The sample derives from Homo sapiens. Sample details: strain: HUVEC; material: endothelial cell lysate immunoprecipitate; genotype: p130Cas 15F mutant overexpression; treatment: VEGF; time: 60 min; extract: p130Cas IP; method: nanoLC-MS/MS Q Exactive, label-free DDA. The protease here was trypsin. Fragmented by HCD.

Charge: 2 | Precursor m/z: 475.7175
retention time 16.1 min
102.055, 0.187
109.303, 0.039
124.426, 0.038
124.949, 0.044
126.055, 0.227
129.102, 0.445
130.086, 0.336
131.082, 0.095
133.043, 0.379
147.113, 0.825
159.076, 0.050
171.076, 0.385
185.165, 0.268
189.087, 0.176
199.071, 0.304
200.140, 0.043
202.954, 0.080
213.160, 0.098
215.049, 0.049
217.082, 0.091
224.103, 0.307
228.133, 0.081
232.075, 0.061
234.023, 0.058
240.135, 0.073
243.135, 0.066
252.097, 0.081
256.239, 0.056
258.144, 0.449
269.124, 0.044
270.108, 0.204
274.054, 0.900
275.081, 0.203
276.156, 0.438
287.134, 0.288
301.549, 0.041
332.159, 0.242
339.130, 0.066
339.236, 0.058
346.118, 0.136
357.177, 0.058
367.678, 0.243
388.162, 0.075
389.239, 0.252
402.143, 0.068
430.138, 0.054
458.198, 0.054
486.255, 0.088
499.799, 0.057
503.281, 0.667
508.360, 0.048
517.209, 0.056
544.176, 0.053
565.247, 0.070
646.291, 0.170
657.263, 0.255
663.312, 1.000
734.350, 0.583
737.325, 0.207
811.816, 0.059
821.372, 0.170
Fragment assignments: a1 = 102.055, y1-H2O = 129.102, y1-NH3 = 130.086, internal SA-CO = 131.082, C(cam) immonium = 133.043, y1 = 147.113, internal SA = 159.076, a2 = 189.087, b2-H2O = 199.071, internal NL-CO = 200.140, b2 = 217.082, internal NL = 228.133, internal AC(cam) = 232.075, internal LE = 243.135, y2-H2O = 258.144, b3-H2O = 270.108, internal C(cam)N = 275.081, y2 = 276.156, y5^2+ = 332.159, internal AC(cam)N = 346.118, internal NLE = 357.177, y6^2+ = 367.678, internal C(cam)NL = 388.162, y3 = 389.239, b4-H2O = 430.138, y4-NH3 = 486.255, y4 = 503.281, internal C(cam)NLE = 517.209, b5-H2O = 544.176, y5-NH3 = 646.291, b6-H2O = 657.263, y5 = 663.312, y6 = 734.350
Putative peptide: Q(deam)SAC(cam)NLEK [almost certain, 99%]
Modified residues: deamidation on Q1 and carbamidomethylation on C4; Precursor mass error: +3.1 ppm; Matched intensity: 68%; Bond coverage: 6 of 7; Source protein: Myosin-9 (MYH9, P35579); Protein's organism: Homo sapiens; Observed mass: 949.420 Da; Order taken from the database: Q1-S2